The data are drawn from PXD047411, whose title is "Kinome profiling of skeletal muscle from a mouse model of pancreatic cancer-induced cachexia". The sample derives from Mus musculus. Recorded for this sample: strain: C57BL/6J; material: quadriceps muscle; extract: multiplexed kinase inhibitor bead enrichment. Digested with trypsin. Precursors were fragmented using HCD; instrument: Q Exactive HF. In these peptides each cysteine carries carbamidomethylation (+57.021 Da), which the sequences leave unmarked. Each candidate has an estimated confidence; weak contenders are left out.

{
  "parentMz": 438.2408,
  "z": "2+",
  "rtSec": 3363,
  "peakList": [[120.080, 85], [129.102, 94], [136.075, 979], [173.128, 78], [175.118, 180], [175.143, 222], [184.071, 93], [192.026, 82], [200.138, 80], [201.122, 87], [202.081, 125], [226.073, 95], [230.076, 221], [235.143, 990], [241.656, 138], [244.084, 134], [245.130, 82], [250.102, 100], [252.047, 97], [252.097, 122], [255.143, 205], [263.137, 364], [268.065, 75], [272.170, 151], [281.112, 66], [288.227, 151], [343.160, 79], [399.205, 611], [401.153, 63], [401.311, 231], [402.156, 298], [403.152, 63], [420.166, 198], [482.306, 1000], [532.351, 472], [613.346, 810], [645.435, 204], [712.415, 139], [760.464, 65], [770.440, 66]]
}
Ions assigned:
  175.118 y1
  272.170 y2
  482.306 y4
  241.656 y4^2
  613.346 y5
  712.415 y6
  263.137 b2
  255.143 y2-NH3
  245.130 b2-H2O
  235.143 a2
  136.075 imm. Y
Candidates, best first:
* YVMPLPR, confident
Chemical formula: C41H66N10O9S | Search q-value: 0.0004 | Source protein: Titin (Ttn, A2ASS6) | Protein positions: 33824-33830 | Observed mass: 874.467 Da | Residues whose order the peaks leave open: P4-L5